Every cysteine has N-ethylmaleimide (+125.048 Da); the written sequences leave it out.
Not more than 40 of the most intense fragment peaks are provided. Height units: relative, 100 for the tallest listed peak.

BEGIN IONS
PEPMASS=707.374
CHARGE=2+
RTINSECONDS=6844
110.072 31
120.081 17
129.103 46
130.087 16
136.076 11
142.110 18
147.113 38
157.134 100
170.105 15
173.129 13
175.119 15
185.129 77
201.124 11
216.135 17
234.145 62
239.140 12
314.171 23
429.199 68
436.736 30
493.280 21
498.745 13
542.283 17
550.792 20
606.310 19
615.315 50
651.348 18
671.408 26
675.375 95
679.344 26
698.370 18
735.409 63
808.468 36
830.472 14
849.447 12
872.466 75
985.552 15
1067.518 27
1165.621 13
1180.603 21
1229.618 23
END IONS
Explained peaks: {"147.113": "y1", "234.145": "y2", "735.409": "y7", "872.466": "y8", "436.736": "y8²⁺", "985.552": "y9", "493.280": "y9²⁺", "550.792": "y10²⁺", "1229.618": "y11", "615.315": "y11²⁺", "185.129": "b2", "314.171": "b3", "429.199": "b4", "542.283": "b5", "679.344": "b6", "849.447": "b8", "498.745": "b9²⁺", "1067.518": "b10", "1180.603": "b11", "129.103": "y1-H2O", "130.087": "y1-NH3", "216.135": "y2-H2O", "671.408": "y7-CH4SO", "808.468": "y8-CH4SO", "1165.621": "y11-CH4SO", "606.310": "y11-H2O²⁺", "157.134": "a2", "651.348": "a6", "675.375": "prec-CH4SO²⁺", "698.370": "prec-H2O²⁺", "173.129": "internal-LS-CO", "201.124": "internal-LS", "110.072": "imm(H)"}
Peptide call: AIEDIHGLM[+15.9949]ALSK (secure, 99%)
Mods: oxidation on M9 | Formula: C61H104N16O20S | Calculated mass: 1412.7334 Da | Protein: Eukaryotic translation initiation factor 3 subunit A (eIF3a, Q9VN25) | Protein positions: 256-268 | Protein's organism: Drosophila melanogaster | Order taken from the database: A1-I2, G7-L8

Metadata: Sample: Drosophila melanogaster. Sample details: strain: S2R+; material: cells; genotype: control knockdown (lacZ dsRNA). Digestion enzyme: trypsin. Precursors were fragmented using HCD; instrument: Q Exactive Plus.